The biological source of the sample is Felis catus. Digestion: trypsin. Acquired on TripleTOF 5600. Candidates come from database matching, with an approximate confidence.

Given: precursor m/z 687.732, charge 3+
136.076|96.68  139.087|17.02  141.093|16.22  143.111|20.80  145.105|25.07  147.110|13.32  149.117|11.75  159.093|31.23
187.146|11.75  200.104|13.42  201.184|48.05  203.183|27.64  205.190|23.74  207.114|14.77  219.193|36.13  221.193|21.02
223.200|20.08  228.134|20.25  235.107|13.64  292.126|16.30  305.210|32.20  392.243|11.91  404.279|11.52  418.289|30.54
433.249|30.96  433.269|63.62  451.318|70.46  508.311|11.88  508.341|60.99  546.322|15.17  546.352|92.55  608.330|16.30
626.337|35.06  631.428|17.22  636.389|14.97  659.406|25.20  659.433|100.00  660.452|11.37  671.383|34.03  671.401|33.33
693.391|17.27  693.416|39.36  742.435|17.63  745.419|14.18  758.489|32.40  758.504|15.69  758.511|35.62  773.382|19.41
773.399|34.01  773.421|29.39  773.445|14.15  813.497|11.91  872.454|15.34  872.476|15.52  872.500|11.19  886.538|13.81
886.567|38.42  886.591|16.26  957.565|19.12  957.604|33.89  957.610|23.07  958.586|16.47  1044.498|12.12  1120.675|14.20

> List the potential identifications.
(itraq8)-QLIVQAYQAAYGK(itraq8)
ID confidence: 0.99

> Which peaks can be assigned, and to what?
451.318 → y(1)
508.341 → y(2)
671.401 → y(3)
742.435 → y(4)
433.269 → b(1)
546.352 → b(2)
659.433 → b(3)
758.511 → b(4)
886.567 → b(5)
957.604 → b(6)
1120.675 → b(7)
292.126 → int. AYG
136.076 → Imm-Y
305.210 → intact tag

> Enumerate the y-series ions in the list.
y1, y2, y3 and y4.

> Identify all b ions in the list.
b1, b2, b3, b4, b5, b6 and b7.